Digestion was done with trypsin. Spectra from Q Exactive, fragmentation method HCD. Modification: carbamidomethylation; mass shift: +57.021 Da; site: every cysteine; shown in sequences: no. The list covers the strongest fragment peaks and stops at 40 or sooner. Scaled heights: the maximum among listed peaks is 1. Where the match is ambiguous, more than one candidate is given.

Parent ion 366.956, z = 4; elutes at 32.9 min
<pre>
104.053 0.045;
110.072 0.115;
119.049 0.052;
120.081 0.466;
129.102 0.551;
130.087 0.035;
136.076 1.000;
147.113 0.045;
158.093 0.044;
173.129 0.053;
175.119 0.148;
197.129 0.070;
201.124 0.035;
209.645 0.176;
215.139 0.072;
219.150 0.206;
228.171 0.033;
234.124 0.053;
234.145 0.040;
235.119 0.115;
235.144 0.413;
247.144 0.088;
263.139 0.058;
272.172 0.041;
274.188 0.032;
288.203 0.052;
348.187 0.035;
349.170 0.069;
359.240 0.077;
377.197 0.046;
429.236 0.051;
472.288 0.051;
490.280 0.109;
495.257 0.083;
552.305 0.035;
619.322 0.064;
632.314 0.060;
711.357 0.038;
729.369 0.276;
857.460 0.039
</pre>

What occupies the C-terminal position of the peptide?
The residue is lysine (K).

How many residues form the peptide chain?
Residues: 12.

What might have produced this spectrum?
- VYVFVKPHFNSK (prob. 99%)

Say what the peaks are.
147.113 is y_1; 234.145 is y_2; 348.187 is y_3; 495.257 is y_4; 632.314 is y_5; 729.369 is y_6; 857.460 is y_7; 429.236 is y_7²⁺; 552.305 is y_9²⁺; 263.139 is b_2; 129.102 is y_1-H2O; 130.087 is y_1-NH3; 711.357 is y_6-H2O; 235.144 is a_2; 219.150 is internal VF-CO; 228.171 is internal VK; 235.119 is internal PH; 247.144 is internal VF; 110.072 is immonium H; 120.081 is immonium F; 136.076 is immonium Y

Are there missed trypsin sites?
The peptide contains none.

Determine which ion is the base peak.
The peak at m/z 136.076 is assigned to immonium Y, which represents the immonium ion of tyrosine.